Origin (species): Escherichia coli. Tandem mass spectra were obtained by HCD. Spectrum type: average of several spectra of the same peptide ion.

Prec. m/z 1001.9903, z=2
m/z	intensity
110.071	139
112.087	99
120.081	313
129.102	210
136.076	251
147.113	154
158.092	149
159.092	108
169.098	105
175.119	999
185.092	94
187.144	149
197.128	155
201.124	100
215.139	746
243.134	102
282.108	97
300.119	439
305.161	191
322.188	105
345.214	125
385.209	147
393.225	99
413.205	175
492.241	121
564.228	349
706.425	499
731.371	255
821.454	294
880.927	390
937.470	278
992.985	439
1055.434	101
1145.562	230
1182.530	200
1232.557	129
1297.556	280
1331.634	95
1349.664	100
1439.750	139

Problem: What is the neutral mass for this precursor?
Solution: 2001.966 Da, calculated as (m/z − 1.00728) × 2.

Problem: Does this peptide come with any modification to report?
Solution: Yes, the following: a sodium ion in place of a proton on D5.

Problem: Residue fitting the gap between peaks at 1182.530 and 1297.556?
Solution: The difference is 115.026, which corresponds to aspartate (D), residue mass 115.027.

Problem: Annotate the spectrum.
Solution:
ion	m/z
y1	175.119
y2	322.188
y3	393.225
y6	706.425
y7	821.454
y12	1439.750
y15++	880.927
y16++	937.470
b2	243.134
b5	564.228
b10	1182.530
b11	1297.556
y1-NH3	158.092
y2-NH3	305.161
a2	215.139
precursor-H2O++	992.985
internal-PS	185.092
internal-VT	201.124
immonium R-NH3	112.087
immonium F	120.081
immonium Y	136.076

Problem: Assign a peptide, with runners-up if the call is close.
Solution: EIPSDIVYQDDLVTAFR plus a sodium ion in place of a proton (+21.982 Da), site not determined
Estimated confidence: very high, 99%

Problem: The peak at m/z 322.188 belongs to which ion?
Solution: The ion at m/z 322.188 is y2, corresponding to the last 2 residues (FR), charge 1+.

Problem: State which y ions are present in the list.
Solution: y1, y2, y3, y6, y7, y12, y15 and y16.

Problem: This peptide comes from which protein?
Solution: Purine nucleoside phosphoramidase (hinT, P0ACE7), residues 14 to 30.